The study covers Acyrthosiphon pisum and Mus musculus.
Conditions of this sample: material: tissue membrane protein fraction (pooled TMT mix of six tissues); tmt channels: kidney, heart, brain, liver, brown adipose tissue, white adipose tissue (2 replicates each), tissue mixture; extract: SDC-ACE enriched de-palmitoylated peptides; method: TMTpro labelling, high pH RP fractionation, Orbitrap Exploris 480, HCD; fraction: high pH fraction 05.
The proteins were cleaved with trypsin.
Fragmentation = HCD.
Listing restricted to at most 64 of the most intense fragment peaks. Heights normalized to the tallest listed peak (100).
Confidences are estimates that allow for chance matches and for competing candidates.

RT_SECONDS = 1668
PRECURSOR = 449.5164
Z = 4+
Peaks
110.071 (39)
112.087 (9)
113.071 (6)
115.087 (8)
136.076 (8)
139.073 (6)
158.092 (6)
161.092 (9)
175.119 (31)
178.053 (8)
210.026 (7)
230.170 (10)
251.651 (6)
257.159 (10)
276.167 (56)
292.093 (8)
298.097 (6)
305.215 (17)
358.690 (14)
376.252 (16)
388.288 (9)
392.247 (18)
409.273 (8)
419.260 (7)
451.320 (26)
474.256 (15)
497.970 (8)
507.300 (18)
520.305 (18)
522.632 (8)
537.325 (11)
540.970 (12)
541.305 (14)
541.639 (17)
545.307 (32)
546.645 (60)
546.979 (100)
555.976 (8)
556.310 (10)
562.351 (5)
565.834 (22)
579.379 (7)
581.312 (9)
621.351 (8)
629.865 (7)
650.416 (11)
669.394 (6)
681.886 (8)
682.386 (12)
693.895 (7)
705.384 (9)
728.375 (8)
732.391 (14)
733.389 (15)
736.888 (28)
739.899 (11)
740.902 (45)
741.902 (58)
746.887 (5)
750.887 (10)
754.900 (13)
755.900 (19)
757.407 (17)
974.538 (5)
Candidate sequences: {"(+304.21)-SQQGPRK(+304.21)ETR": "99%"}
Modifications: a TMTpro tag on the N-terminus and a TMTpro tag on K7
Elemental formula: C63[13C]14H133N21[15N]4O23
Calculated mass: 1794.0357 Da
Precursor mass error: +0.4 ppm
Matched intensity: 23%
Bonds covered: 6 of 9
Protein match: Eukaryotic translation initiation factor 4 gamma 1 (Eif4g1, Q6NZJ6)
Species: Mus musculus
Measured neutral mass: 1794.036 Da
Assignments: 276.167 = y2, 175.119 = y1, 565.834 = y7-NH3(2+), 507.300 = b8(3+), 392.247 = b1, 520.305 = b2, 305.215 = cleaved tag, 537.325 = y6-NH3(2+), 112.087 = immonium R-NH3, 705.384 = b4, 693.895 = y9-NH3(2+), 629.865 = y8-NH3(2+), 419.260 = y4(2+), 158.092 = y1-NH3